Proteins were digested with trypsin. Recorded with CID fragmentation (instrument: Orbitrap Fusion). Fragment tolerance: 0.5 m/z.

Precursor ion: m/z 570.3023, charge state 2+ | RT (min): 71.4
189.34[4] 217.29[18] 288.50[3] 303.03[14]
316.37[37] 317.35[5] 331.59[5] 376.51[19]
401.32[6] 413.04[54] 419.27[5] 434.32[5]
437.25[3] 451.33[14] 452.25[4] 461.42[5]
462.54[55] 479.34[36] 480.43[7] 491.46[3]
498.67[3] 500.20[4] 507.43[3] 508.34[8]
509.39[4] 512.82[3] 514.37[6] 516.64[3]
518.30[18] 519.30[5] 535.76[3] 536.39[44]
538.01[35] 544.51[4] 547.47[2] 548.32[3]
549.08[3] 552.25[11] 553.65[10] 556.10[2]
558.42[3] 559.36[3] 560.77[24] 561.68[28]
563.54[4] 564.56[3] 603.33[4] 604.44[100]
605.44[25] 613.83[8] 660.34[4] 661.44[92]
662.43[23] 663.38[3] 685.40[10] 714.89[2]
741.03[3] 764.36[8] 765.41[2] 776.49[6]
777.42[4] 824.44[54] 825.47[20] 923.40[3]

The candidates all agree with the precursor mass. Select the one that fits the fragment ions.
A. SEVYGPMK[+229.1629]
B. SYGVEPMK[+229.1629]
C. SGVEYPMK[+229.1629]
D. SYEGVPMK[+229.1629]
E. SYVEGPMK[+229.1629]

Pick A, SEVYGPMK[+229.1629].

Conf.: 99%
What each peak is: 376.51 -> y1, 507.43 -> y2, 604.44 -> y3, 661.44 -> y4, 824.44 -> y5, 413.04 -> y5²⁺, 462.54 -> y6²⁺, 217.29 -> b2, 316.37 -> b3, 479.34 -> b4, 536.39 -> b5, 764.36 -> b7, 461.42 -> b4-H2O, 518.30 -> b5-H2O, 189.34 -> a2, 451.33 -> a4, 561.68 -> prec-H2O²⁺, 480.43 -> b4 13C, 519.30 -> b5-H2O 13C, 605.44 -> y3 13C, 662.43 -> y4 13C, 765.41 -> b7 13C, 825.47 -> y5 13C